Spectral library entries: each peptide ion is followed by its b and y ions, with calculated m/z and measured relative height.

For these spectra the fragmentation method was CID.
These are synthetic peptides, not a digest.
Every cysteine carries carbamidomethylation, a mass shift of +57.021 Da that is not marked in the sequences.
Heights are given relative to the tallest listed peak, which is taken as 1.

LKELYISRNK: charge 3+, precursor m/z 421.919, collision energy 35
{147.1128, 0.045} (y1)
{242.1863, 0.090} (b2)
{252.6481, 0.011} (y4(2+))
{261.1557, 0.022} (y2)
{309.1901, 0.056} (y5(2+))
{324.1918, 0.022} (b5(2+))
{371.2289, 0.045} (b3)
{380.7338, 0.034} (b6(2+))
{390.7218, 0.101} (y6(2+))
{447.2638, 0.169} (y7(2+))
{484.3130, 0.045} (b4)
{502.3004, 0.438} (b8(2+))
{504.2889, 0.258} (y4)
{511.7851, 1.000} (y8(2+))
{559.3218, 0.180} (b9(2+))
{575.8326, 0.876} (y9(2+))
{617.3729, 0.090} (y5)
{647.3763, 0.067} (b5)
{780.4363, 0.045} (y6)

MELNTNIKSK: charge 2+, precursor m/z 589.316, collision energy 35
{234.1448, 0.170} (y2)
{261.0904, 0.500} (b2)
{345.7109, 0.030} (y6(2+))
{362.2398, 0.190} (y3)
{374.1744, 0.180} (b3)
{402.7323, 0.030} (y7(2+))
{459.2744, 1.000} (y8(2+))
{475.3239, 0.100} (y4)
{488.2173, 0.070} (b4)
{516.2631, 0.050} (b9(2+))
{523.7957, 0.330} (y9(2+))
{690.4145, 0.370} (y6)
{703.3079, 0.070} (b6)
{804.4574, 0.690} (y7)
{816.3920, 0.170} (b7)
{917.5414, 0.960} (y8)
{944.4870, 0.060} (b8)
{1031.5190, 0.130} (b9)
{1046.5841, 0.140} (y9)

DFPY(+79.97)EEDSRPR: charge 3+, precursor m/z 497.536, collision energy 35
{175.1190, 0.038} (y1)
{258.1561, 0.115} (y4(2+))
{263.1026, 0.115} (b2)
{272.1717, 0.013} (y2)
{360.1554, 0.026} (b3)
{380.1908, 0.013} (y6(2+))
{444.7121, 0.013} (y7(2+))
{515.3049, 0.013} (y4)
{566.2270, 0.128} (y8(2+))
{614.7534, 1.000} (y9(2+))
{688.2875, 0.038} (y10(2+))
{732.2277, 0.038} (b5)